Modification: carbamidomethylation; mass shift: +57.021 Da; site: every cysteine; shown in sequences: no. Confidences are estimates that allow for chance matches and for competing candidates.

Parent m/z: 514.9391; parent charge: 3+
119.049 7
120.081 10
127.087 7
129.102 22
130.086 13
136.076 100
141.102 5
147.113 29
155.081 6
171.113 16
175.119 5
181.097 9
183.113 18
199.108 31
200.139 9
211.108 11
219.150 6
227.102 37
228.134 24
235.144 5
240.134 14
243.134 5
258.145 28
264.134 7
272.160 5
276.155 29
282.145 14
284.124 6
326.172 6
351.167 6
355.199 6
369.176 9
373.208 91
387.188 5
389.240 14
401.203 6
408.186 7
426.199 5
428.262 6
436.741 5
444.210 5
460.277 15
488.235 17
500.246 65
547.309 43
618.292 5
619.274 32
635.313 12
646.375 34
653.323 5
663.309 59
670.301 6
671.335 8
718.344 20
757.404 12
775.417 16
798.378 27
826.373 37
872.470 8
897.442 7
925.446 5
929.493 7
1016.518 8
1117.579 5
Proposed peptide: INPTTSGPEVSALEK, 99%
PTMs: none
Molecular formula: C66H111N17O25
Monoisotopic mass: 1541.7937 Da
Mass error: +1.1 ppm
Matched intensity: 34%
Backbone bonds with an ion: 12 of 14
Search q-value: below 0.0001
Observed mass: 1541.795 Da
Residues whose order the peaks leave open: I1-N2, P3-T4
Ions assigned: 129.102 y1-H2O; 130.086 y1-NH3; 147.113 y1; 200.139 a2; 211.108 b2-NH3; 228.134 b2; 258.145 y2-H2O; 272.160 int SAL; 276.155 y2; 284.124 int GPE; 326.172 int PEV; 387.188 int PTTS; 389.240 y3; 401.203 int SALE; 436.741 y8^2+; 444.210 int PTTSG; 460.277 y4; 547.309 y5; 646.375 y6; 653.323 b7-H2O; 671.335 b7; 757.404 y7-H2O; 775.417 y7; 872.470 y8; 929.493 y9; 1016.518 y10; 1117.579 y11
Likely interfering peptide: LRDDYYVMDPEK/3 at m/z 515.24, with 373.208 y3; 488.235 y4; 500.246 b4; 619.274 y5; 663.309 b5; 718.344 y6; 826.373 b6; 925.446 b7

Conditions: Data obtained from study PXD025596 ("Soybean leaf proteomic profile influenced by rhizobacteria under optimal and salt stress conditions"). In terms of species, the sample is from Glycine max. Conditions of this sample: material: leaf; setting: growth chamber, vermiculite; time: 28 days after planting. Digestion: trypsin. For these measurements the instrument was Q Exactive HF.